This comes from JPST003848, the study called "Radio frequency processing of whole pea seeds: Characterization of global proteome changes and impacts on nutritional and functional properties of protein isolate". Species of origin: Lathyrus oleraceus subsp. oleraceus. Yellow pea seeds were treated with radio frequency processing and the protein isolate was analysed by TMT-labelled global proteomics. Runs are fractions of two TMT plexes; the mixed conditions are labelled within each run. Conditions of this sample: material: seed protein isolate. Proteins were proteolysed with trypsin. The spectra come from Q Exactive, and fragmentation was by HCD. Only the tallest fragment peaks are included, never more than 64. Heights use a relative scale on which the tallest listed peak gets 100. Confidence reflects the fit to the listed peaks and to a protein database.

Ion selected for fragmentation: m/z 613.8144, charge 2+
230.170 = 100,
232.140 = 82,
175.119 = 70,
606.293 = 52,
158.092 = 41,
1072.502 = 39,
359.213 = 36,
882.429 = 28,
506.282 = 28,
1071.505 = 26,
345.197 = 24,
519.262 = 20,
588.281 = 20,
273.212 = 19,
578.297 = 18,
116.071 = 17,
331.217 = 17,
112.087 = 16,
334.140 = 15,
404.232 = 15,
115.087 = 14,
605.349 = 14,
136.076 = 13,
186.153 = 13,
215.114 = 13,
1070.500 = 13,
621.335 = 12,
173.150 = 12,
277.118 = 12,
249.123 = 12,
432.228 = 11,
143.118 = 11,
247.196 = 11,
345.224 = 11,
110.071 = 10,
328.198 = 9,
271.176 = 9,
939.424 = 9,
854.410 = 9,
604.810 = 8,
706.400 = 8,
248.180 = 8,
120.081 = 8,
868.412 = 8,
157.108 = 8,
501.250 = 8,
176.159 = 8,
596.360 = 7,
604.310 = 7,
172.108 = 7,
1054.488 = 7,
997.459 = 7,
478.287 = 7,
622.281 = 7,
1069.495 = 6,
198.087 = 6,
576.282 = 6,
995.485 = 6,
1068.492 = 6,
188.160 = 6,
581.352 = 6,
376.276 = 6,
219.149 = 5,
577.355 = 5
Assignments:
112.09 → immonium R-NH3
120.08 → immonium F
157.11 → y1-H2O
158.09 → y1-NH3
175.12 → y1
215.11 → y2-NH3
230.17 → intact tag
232.14 → y2
331.22 → a1
359.21 → b1
478.29 → a2
506.28 → b2
577.36 → a3
604.81 → precursor-H2O^2
605.35 → b3
622.28 → y6
706.40 → b4
868.41 → y8
995.49 → b7
Top candidate: [TMT6plex]-EFVTSSDGR, probability 99%
Formula: C49[13C]4H84N13[15N]O19
Calculated mass: 1225.6142 Da
Error: +0.1 ppm
Share of listed intensity explained: 45%
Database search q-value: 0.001
Species: Pisum sativum
Observed mass: 1225.614 Da
Residues the ladder does not order: S5-D7